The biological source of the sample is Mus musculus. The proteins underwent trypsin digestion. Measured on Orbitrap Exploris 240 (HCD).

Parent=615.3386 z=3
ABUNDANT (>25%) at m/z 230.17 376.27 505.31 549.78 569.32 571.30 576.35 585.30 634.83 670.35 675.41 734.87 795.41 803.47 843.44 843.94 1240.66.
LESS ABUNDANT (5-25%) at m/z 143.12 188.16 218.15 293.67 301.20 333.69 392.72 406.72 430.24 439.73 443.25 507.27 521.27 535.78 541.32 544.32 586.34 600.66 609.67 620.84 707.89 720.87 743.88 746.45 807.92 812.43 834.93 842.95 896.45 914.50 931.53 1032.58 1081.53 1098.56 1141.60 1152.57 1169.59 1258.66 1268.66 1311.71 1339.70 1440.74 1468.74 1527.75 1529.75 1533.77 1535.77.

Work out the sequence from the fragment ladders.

The uncharged mass of the precursor at m/z 615.3386 (3+) is 1842.994 Da.

y series read C-terminus first; origin at water plus a proton (19.018):
y1 376.27: +357.25 = K(+229.16)
y2 505.31: +129.04 = E
y3 576.35: +71.04 = A
y4 675.41: +99.06 = V
y5 746.45: +71.04 = A
y6 803.47: +57.02 = G
y7 931.53: +128.06 = Q
y8 1032.58: +101.05 = T
y10 1258.66: +226.08 = a gap (could be E + P, in either order)
How far from the last y ion to MH+? 585.34 = a gap (residues unknown)

Stepping through the b ions from the N-terminus, beginning from a proton (1.007):
b1 301.20: +300.19 = A with the terminal +229.16
b2 430.24: +129.04 = E
b3 586.34: +156.10 = R
b5 812.43: +226.09 = a gap (could be E + P, in either order)
b ion 1098.56: +286.13 = a gap (residues unknown)
b ion 1169.59: +71.03 = A
b ion 1268.66: +99.07 = V
b ion 1339.70: +71.04 = A
b ion 1468.74: +129.04 = E
Step from the last b ion to MH+ less water: 357.25 = K(+229.16)

Reading, N- to C-terminus: (tmt)-AER<226.09>TQGAVAEK(tmt) (unresolved stretches are given as masses).

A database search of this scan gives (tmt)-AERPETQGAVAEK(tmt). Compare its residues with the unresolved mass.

226.09 = PE (calculated 226.095)
Its calculated mass is 1843.021 Da, and the precursor gives 1842.994.

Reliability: very high, 99%
Explained peaks:
mz,ion
376.27,y1
505.31,y2
576.35,y3
675.41,y4
746.45,y5
803.47,y6
931.53,y7
1032.58,y8
1258.66,y10
707.89,y11++
301.20,b1
430.24,b2
586.34,b3
293.67,b3++
812.43,b5
406.72,b5++
521.27,b7++
1098.56,b8
549.78,b8++
1169.59,b9
585.30,b9++
1268.66,b10
634.83,b10++
1339.70,b11
670.35,b11++
1468.74,b12
734.87,b12++
914.50,y7-NH3
1240.66,y10-H2O
620.84,y10-H2O++
569.32,b3-NH3
333.69,b4-NH3++
795.41,b5-NH3
896.45,b6-NH3
1081.53,b8-NH3
1152.57,b9-NH3
1141.60,a9
1311.71,a11
1440.74,a12
609.67,parent-NH3+++
230.17,intact tag